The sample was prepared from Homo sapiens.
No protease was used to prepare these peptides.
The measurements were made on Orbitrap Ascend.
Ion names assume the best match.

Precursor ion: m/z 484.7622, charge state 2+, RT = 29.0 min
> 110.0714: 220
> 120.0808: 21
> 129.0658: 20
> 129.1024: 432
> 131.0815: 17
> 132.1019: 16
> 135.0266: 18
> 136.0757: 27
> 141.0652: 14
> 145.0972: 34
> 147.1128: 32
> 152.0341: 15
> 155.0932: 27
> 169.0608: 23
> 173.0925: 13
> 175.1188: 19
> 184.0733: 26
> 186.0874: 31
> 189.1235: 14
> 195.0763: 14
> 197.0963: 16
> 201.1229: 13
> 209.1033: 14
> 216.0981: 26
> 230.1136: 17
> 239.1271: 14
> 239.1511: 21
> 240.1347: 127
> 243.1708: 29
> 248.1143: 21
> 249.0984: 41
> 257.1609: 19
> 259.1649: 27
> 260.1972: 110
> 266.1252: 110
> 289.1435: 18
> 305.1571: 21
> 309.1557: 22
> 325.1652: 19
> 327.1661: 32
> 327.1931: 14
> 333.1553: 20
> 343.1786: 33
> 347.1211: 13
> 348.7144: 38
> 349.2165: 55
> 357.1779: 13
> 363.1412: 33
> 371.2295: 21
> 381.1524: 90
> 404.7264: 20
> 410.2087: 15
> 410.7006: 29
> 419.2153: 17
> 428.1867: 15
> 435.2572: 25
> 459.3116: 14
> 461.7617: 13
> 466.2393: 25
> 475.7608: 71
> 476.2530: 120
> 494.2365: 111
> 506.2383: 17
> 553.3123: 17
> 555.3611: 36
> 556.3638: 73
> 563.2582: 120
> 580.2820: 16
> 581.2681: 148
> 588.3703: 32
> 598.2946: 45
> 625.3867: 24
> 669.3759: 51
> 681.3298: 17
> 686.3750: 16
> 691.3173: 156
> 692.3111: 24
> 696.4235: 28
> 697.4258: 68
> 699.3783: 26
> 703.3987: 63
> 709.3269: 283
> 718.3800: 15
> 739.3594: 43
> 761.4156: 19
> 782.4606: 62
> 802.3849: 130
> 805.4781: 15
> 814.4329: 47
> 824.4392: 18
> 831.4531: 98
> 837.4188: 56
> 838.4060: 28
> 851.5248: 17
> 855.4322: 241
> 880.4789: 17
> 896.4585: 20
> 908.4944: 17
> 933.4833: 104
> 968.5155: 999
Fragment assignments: 132.10 is y1 +I, 260.20 is y2 +K, 588.37 is y5 +LSQ, 703.40 is y6 +D, 831.45 is y7 +Q, 266.13 is b2 +HQ, 381.15 is b3 +D, 494.24 is b4 +L, 581.27 is b5 +S, 709.33 is b6 +Q, 837.42 is b7 +K, 419.22 is b7++, 243.17 is y2-NH3, 371.23 is y3-NH3, 686.38 is y6-NH3, 814.43 is y7-NH3, 248.11 is b2-H2O, 249.10 is b2-NH3, 363.14 is b3-H2O, 563.26 is b5-H2O, 691.32 is b6-H2O, 410.21 is b7-H2O++, 410.70 is b7-NH3++, 466.24 is a4, 681.33 is a6, 475.76 is p-H2O++, 476.25 is p-NH3++, 968.52 is p, 357.18 is int(QDL), 110.07 is immonium H
Proposed peptide: HQDLSQKI (confidence 0.99)
Chemical formula: C41H69N13O14; Calculated mass: 967.5087 Da; Precursor mass error: +1.2 ppm; Intensity explained: 54%; Bonds covered: 7 of 7; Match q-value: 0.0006; Precursor neutral mass: 967.510 Da; Order not shown by the fragments: none